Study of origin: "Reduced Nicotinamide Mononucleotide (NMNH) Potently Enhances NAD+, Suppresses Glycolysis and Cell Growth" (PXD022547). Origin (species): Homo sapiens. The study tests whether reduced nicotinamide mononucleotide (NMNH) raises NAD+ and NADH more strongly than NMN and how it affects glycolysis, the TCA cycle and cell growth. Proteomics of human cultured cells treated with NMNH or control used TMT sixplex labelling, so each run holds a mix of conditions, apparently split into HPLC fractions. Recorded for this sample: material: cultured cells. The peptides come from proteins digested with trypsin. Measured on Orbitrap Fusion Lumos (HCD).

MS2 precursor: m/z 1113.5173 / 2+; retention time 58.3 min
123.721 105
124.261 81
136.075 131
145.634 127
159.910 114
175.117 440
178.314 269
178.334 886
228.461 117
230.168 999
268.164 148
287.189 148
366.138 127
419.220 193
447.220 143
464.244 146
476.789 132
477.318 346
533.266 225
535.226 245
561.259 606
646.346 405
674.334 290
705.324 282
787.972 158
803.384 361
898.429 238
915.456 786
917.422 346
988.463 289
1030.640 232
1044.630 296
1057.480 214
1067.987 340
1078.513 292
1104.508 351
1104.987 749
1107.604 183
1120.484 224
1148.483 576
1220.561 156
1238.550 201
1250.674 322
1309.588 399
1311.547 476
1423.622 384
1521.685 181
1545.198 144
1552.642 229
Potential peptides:
1. (tmt)-GC(cam)NIENAC(cam)YPLGIC(cam)AER (confidence 99%)
PTMs: a TMT 6/10/11-plex tag on the N-terminus, carbamidomethylation on C2, carbamidomethylation on C8 and carbamidomethylation on C14
Elemental formula: C89[13C]4H149N26[15N]O30S3
Theoretical neutral mass: 2225.0230 Da
Explained intensity: 68%
Backbone bonds with an ion: 12 of 16
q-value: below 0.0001
From protein: Cytidine deaminase (CDA, P32320)
Location: 52-68
Observed mass: 2225.020 Da
Interpreted peaks: Y immonium 136.075, y1 175.117, intact tag 230.168, int. PLG 268.164, b1 287.189, a2 419.220, b2 447.220, a3 533.266, y4 535.226, b3 561.259, a4 646.346, b4 674.334, y6 705.324, b5 803.384, y8-NH3 898.429, y8 915.456, b6 917.422, b7 988.463, y9 1078.513, prec-H2O 2+ 1104.508, prec-NH3 2+ 1104.987, b8 1148.483, y10-H2O 1220.561, y10 1238.550, y11 1309.588, b9 1311.547, y12 1423.622, b11 1521.685